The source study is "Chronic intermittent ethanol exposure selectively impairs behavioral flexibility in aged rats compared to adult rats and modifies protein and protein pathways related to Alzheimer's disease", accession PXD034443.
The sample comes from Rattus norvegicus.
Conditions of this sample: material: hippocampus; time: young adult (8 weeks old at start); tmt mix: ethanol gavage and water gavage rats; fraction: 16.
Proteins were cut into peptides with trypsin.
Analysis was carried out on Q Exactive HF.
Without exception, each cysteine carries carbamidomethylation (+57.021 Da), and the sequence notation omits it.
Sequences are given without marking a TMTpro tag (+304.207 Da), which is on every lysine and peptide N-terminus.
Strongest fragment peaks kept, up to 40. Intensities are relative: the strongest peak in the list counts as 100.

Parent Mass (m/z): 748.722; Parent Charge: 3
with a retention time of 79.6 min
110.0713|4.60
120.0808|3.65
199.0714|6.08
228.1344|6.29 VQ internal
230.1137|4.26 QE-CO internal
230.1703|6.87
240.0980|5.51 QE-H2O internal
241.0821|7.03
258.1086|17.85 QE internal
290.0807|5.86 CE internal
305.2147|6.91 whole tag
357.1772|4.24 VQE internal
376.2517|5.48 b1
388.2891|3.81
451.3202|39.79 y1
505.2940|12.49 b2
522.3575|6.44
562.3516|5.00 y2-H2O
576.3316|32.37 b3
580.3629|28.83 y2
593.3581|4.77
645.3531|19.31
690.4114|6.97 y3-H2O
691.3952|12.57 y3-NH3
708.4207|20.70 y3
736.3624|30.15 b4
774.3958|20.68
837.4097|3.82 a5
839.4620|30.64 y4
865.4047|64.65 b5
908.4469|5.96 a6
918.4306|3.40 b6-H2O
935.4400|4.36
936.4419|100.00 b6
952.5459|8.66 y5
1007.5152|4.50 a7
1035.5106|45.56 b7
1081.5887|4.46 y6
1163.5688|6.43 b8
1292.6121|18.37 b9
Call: AEACEAVQEIMQEK
Confidence in the match: 99%
Formula: C82[13C]14H160N20[15N]4O32S2; Monoisotopic mass: 2243.1423 Da; Bond coverage: 13 of 13; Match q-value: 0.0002; Taxon: Rattus norvegicus; Measured neutral mass: 2243.144 Da; Order not fixed by the main ion series: none